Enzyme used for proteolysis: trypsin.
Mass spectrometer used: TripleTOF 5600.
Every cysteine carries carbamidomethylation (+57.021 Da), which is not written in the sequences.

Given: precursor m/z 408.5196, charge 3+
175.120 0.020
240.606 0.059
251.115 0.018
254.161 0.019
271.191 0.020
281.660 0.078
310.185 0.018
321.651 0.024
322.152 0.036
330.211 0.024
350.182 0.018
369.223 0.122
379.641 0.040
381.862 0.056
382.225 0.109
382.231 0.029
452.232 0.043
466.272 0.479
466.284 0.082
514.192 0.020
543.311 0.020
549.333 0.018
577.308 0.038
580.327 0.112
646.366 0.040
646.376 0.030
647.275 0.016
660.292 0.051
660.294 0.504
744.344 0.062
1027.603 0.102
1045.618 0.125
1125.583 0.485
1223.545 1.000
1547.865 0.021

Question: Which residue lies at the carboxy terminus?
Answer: Arginine (R).

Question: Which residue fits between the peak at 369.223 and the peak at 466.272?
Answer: Observed 97.049, residue mass 97.053, matched to proline (P).

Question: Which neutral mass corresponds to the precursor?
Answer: 1222.537 Da, which is the difference m/z − 1.00728 multiplied by 3.

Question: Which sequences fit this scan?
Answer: RRS[Phospho]PT[Phospho]PPPR
Confidence: 99%

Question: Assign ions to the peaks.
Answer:
y1: 175.120
y3: 369.223
y4: 466.272
y6: 744.344
b3^2+: 240.606
b5^2+: 379.641
y2-18: 254.161
y6-98: 646.366
b3-98: 382.231
b5-98: 660.294
prec: 1223.545

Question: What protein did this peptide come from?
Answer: Serine and arginine repetitive matrix 1 (Srrm1, F7FND9, Rattus norvegicus), residues 588 to 596.

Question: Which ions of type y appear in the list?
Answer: y1, y3, y4 and y6.